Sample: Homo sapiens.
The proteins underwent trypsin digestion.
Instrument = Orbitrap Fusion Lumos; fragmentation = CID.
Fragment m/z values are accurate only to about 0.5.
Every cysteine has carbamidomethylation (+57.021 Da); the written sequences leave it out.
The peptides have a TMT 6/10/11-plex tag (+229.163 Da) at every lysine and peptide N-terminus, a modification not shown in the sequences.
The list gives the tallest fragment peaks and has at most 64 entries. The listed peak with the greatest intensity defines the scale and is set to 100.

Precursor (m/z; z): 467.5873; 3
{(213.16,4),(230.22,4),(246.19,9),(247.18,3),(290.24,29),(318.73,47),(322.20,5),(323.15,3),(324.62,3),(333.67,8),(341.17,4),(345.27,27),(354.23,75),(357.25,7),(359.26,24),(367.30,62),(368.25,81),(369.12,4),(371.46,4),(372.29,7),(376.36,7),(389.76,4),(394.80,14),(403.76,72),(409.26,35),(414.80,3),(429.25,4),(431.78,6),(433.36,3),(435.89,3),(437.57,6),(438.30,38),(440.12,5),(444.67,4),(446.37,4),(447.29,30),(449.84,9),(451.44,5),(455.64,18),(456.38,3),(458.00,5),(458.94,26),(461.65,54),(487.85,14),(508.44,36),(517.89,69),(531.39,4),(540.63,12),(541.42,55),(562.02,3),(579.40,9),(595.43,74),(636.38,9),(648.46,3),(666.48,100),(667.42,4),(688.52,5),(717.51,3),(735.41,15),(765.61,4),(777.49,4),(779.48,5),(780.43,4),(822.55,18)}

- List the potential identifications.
  HPDGVASVSFR
P(correct): 99%

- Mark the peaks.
  290.24 = b3++ | 318.73 = b4++ | 322.20 = y2 | 359.26 = b5-H2O++ | 367.30 = b1 | 368.25 = b5++ | 394.80 = b6-H2O++ | 403.76 = b6++ | 409.26 = y3 | 438.30 = b7-H2O++ | 446.37 = b2-H2O | 447.29 = b7++ | 461.65 = parent-H2O+++ | 487.85 = b8-H2O++ | 508.44 = y4 | 517.89 = y10++ | 540.63 = b9++ | 579.40 = b3 | 595.43 = y5 | 636.38 = b4 | 648.46 = y6-H2O | 666.48 = y6 | 667.42 = y6 isotope | 717.51 = b5-H2O | 735.41 = b5 | 765.61 = y7 | 822.55 = y8

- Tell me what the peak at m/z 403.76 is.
  You are looking at b6++ at m/z 403.76, which corresponds to the first 6 residues (HPDGVA), charge 2+.